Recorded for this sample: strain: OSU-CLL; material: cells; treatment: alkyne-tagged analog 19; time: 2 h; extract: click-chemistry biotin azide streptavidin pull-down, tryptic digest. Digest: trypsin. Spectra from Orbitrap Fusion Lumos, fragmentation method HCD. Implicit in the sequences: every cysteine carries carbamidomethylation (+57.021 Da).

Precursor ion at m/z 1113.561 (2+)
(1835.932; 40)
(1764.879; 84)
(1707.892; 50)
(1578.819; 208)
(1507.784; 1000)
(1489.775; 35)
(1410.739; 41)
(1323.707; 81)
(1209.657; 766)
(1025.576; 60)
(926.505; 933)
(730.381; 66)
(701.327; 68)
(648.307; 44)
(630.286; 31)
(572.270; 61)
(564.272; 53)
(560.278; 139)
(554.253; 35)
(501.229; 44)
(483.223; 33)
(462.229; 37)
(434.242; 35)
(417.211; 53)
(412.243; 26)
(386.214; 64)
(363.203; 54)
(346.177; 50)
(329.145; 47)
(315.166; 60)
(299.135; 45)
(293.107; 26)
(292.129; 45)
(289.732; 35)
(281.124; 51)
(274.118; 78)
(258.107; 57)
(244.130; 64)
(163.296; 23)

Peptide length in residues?
Length: 24 residues.

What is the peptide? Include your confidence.
FSGVAGEAPSNPSVPVAVSSGPGR, almost certain

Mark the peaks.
{"244.130": "int SGV", "258.107": "int AGE", "274.118": "b3-H2O", "281.124": "int PSN-H2O", "292.129": "b3", "299.135": "int PSN", "315.166": "int SGVA", "329.145": "int AGEA", "386.214": "y4", "434.242": "a5", "462.229": "b5", "483.223": "int PSNPS", "560.278": "y6", "630.286": "b7-H2O", "648.307": "b7", "701.327": "b8-H2O", "730.381": "y8", "926.505": "y10", "1025.576": "y11", "1209.657": "y13", "1323.707": "y14", "1410.739": "y15", "1489.775": "y16-H2O", "1507.784": "y16", "1578.819": "y17", "1707.892": "y18", "1764.879": "y19", "1835.932": "y20"}

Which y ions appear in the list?
y4, y6, y8, y10, y11, y13, y14, y15, y16, y17, y18, y19 and y20.

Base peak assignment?
m/z: 1507.784 | Ion: y16 | Description: the last 16 residues (PSNPSVPVAVSSGPGR), charge 1+

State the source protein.
FH1/FH2 domain-containing protein 1 (FHOD1, Q9Y613), residues 1021 to 1044.